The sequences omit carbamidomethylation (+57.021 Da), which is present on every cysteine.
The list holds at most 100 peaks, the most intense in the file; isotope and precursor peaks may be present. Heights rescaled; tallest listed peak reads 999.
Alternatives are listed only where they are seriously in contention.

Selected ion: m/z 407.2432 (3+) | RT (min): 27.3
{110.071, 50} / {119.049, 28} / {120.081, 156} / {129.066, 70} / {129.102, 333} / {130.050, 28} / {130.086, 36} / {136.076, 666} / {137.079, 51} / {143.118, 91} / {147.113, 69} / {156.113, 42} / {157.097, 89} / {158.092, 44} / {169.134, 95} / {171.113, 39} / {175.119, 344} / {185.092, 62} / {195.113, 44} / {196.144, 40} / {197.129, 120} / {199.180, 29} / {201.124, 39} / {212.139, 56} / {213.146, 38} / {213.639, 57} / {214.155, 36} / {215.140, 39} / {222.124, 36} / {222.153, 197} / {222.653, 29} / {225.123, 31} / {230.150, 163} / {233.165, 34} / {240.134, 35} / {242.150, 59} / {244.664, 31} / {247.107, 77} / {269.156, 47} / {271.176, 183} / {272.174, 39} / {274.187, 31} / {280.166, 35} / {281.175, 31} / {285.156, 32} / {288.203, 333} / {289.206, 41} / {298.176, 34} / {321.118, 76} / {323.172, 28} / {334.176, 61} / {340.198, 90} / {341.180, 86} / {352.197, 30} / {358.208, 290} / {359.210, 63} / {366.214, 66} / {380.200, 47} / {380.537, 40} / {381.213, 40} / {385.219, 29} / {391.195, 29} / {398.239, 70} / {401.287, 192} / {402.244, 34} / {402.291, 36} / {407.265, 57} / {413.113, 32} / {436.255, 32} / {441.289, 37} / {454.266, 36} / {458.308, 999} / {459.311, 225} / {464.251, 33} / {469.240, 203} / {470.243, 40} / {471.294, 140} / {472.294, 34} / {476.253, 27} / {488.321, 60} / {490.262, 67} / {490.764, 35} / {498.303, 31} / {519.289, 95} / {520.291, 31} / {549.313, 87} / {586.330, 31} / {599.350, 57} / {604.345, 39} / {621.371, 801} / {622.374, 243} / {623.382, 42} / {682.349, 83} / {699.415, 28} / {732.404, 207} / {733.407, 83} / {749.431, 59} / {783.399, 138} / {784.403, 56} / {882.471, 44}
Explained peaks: y(1) (175.12) | y(2) (288.20) | y(3) (401.29) | y(4) (458.31) | y(5) (621.37) | y(6) (749.43) | b(2) (230.15) | b(3) (358.21) | b(4) (471.29) | b(5) (599.35) | y(1)-NH3 (158.09) | y(2)-NH3 (271.18) | y(5)-NH3 (604.35) | y(6)-NH3 (732.40) | b(2)-H2O (212.14) | b(3)-H2O (340.20) | b(3)-NH3 (341.18) | b(4)-NH3 (454.27) | int. GI-CO (143.12) | int. GI (171.11) | int. QI-CO (214.16) | int. QI (242.15) | int. YGI (334.18) | int. KQIQ (498.30) | imm(Y) (136.08) | imm(Y) M+1 (137.08) | y(2) M+1 (289.21) | b(3) M+1 (359.21) | y(3) M+1 (402.29) | y(4) M+1 (459.31) | b(4) M+1 (472.29) | y(5) M+1 (622.37) | y(5) M+2 (623.38) | y(6)-NH3 M+1 (733.41)
Putative IDs:
1) TKQIQYGIIR - near certain, 98%
Molecular formula: C55H94N16O15 | Calculated mass: 1218.7085 Da | Precursor mass error: -0.6 ppm | Precursor neutral mass: 1218.708 Da | Order not fixed by the main ion series: T1-K2

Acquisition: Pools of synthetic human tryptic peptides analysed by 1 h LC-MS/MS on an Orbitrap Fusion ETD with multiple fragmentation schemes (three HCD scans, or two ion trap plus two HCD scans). Experimental condition: run type: standard. The spectra were recorded with HCD fragmentation. The sample consists of synthetic peptides.